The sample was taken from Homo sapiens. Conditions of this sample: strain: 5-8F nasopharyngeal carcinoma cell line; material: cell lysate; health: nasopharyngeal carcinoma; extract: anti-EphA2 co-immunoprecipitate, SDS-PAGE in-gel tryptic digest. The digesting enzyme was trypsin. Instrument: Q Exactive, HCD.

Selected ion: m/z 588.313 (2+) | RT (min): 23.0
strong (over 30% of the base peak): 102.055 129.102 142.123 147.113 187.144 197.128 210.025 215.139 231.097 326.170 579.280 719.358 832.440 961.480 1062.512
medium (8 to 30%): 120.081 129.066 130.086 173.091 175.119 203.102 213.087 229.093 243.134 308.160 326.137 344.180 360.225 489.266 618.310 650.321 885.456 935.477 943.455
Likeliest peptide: unassigned